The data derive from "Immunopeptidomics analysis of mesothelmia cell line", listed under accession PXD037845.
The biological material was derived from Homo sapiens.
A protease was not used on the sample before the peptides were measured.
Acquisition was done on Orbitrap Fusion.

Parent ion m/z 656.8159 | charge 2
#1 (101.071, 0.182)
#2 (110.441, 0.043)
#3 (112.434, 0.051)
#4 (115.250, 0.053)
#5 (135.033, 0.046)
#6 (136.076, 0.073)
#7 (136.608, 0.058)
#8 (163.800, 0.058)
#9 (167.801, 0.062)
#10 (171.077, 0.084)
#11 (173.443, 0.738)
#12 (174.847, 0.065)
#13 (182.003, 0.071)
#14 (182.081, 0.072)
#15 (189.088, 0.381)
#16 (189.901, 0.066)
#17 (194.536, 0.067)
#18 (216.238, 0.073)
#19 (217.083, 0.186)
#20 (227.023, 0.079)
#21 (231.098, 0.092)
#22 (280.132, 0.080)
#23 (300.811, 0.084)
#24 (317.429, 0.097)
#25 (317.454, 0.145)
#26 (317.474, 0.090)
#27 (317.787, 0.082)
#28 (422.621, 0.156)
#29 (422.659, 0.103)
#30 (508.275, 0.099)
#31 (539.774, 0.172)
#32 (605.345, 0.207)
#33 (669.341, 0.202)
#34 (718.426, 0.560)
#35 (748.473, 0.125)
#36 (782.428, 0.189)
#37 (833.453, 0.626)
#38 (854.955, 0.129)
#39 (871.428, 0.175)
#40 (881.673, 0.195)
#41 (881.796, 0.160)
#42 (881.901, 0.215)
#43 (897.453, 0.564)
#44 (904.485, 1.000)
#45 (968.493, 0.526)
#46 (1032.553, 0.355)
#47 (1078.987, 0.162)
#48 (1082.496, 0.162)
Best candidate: SEQADIARM[Oxidation]LY
Chance of being right: 0.99
Close rivals: nothing close
Mods: oxidation on M9; Molecular formula: C55H89N15O20S; Precursor error: +3.3 ppm; Order not shown by the fragments: S1-E2, A7-R8, M9-L10
Marked peaks: imm. Q at 101.071, imm. Y at 136.076, y1 at 182.081, a2 at 189.088, b2 at 217.083, y9-H2O++ at 539.774, y5-CH4SO at 605.345, y5 at 669.341, y6-CH4SO at 718.426, y6 at 782.428, y7-CH4SO at 833.453, b8 at 871.428, y7 at 897.453, y8 at 968.493, y9-CH4SO at 1032.553